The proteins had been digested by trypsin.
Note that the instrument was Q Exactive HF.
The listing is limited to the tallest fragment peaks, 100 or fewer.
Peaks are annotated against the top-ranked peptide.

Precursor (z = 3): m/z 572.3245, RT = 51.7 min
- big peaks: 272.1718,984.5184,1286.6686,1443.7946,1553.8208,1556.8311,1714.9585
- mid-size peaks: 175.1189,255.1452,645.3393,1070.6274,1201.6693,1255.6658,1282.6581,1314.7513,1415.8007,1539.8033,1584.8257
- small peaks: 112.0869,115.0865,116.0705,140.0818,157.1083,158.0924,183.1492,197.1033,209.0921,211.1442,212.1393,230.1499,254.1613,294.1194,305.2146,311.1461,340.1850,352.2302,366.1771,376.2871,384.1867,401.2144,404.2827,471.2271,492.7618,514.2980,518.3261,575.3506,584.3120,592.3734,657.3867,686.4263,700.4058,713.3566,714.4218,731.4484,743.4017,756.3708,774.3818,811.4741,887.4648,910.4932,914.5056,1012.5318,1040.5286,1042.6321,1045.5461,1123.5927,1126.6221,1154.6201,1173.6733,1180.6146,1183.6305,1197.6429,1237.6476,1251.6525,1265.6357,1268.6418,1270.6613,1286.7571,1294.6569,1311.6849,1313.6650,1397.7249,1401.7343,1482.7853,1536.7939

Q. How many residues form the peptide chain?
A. The peptide has 12 residues.

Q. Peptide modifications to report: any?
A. Yes, this peptide carries a TMTpro tag on the N-terminus.

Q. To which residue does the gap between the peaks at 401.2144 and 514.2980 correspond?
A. Difference 113.0836, in line with leucine or isoleucine (L/I) (residue mass 113.0841).

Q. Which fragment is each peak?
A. 112.0869 [R-NH3 immonium]; 157.1083 [y1-H2O]; 158.0924 [y1-NH3]; 175.1189 [y1]; 183.1492 [int. PL-CO]; 211.1442 [int. PL]; 254.1613 [y2-H2O]; 255.1452 [y2-NH3]; 272.1718 [y2]; 305.2146 [cleaved tag]; 340.1850 [int. PLE]; 376.2871 [a1]; 384.1867 [y3-NH3]; 401.2144 [y3]; 404.2827 [b1]; 471.2271 [int. PLEM]; 492.7618 [y8²⁺]; 514.2980 [y4]; 518.3261 [b2]; 575.3506 [b3]; 584.3120 [int. PLEMI]; 645.3393 [y5]; 713.3566 [int. PLEMIE]; 714.4218 [b4-NH3]; 731.4484 [b4]; 756.3708 [y6-H2O]; 774.3818 [y6]; 811.4741 [b5-NH3]; 887.4648 [y7]; 984.5184 [y8]; 1042.6321 [a7]; 1070.6274 [b7]; 1123.5927 [y9-NH3]; 1173.6733 [a8]; 1180.6146 [y10-NH3]; 1197.6429 [y10]; 1201.6693 [b8]; 1286.7571 [a9]; 1294.6569 [y11-NH3]; 1311.6849 [y11]; 1314.7513 [b9]; 1415.8007 [a10]; 1443.7946 [b10]; 1714.9585 [precursor]

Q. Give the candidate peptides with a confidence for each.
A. (tmtpro)-VNGRPLEMIEPR
Probability: 99%
Could also be: none

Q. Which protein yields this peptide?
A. Small ribosomal subunit protein uS9 (Rps16, P62250), residues 34 to 45; it is shared, with other genes numbering 2.

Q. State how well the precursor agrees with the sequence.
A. Compared with the calculated m/z (572.3246), the error amounts to -0.2 ppm.

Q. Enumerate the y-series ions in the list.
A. y1, y2, y3, y4, y5, y6, y7, y8, y10 and y11.